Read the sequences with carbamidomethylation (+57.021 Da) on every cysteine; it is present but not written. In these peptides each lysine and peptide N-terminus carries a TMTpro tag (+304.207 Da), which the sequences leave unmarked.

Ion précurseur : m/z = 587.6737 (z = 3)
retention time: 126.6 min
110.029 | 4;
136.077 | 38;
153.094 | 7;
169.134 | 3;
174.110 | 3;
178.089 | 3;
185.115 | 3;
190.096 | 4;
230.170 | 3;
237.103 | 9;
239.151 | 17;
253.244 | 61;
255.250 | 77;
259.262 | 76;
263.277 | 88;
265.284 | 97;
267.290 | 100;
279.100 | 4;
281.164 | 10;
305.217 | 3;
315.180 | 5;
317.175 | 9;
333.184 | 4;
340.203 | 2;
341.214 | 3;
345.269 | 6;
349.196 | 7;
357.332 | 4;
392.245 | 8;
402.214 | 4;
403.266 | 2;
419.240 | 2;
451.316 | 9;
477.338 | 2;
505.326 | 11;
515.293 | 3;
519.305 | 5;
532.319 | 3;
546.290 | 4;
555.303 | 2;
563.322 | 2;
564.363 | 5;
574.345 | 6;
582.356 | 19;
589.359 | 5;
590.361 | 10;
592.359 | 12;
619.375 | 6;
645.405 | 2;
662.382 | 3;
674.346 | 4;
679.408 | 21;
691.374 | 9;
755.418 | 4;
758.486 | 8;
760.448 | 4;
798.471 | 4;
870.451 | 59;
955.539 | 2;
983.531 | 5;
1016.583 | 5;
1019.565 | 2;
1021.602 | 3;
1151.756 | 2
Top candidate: SLSYDLVPMK (confidence 99%)
Modifications: only the fixed ones
Formula: C68[13C]14H135N13[15N]4O22S
Monoisotopic mass: 1760.0039 Da
Precursor mass error: -2.6 ppm
Explained intensity: 23%
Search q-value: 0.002
Observed mass: 1759.999 Da
Specificity: one end was not made by the enzyme
Interpreted peaks:
110.029 | 4 "?";
136.077 | 38 "immonium Y";
153.094 | 7 "?";
169.134 | 3 "?";
174.110 | 3 "?";
178.089 | 3 "?";
185.115 | 3 "?";
190.096 | 4 "?";
230.170 | 3 "?";
237.103 | 9 "?";
239.151 | 17 "?";
253.244 | 61 "?";
255.250 | 77 "?";
259.262 | 76 "?";
263.277 | 88 "?";
265.284 | 97 "?";
267.290 | 100 "?";
279.100 | 4 "?";
281.164 | 10 "?";
305.217 | 3 "?";
315.180 | 5 "?";
317.175 | 9 "?";
333.184 | 4 "?";
340.203 | 2 "y3²⁺";
341.214 | 3 "?";
345.269 | 6 "?";
349.196 | 7 "?";
357.332 | 4 "?";
392.245 | 8 "b1";
402.214 | 4 "?";
403.266 | 2 "?";
419.240 | 2 "?";
451.316 | 9 "y1";
477.338 | 2 "a2";
505.326 | 11 "b2";
515.293 | 3 "?";
519.305 | 5 "?";
532.319 | 3 "?";
546.290 | 4 "?";
555.303 | 2 "?";
563.322 | 2 "?";
564.363 | 5 "a3";
574.345 | 6 "b3-H2O";
582.356 | 19 "y2";
589.359 | 5 "?";
590.361 | 10 "?";
592.359 | 12 "b3";
619.375 | 6 "?";
645.405 | 2 "?";
662.382 | 3 "y3-NH3";
674.346 | 4 "?";
679.408 | 21 "y3";
691.374 | 9 "?";
755.418 | 4 "b4";
758.486 | 8 "?";
760.448 | 4 "?";
798.471 | 4 "?";
870.451 | 59 "b5";
955.539 | 2 "a6";
983.531 | 5 "b6";
1016.583 | 5 "?";
1019.565 | 2 "?";
1021.602 | 3 "?";
1151.756 | 2 "?"

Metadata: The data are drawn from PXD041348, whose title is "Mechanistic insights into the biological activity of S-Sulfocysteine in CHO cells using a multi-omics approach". The sample was taken from Cricetulus griseus. Conditions of this sample: run type: fraction series; strain: CHO-K1 GS; material: cells; extract: tryptic peptides, high pH reversed-phase fraction; fraction: fraction 3. enzyme=trypsin. MS instrument: timsTOF Pro.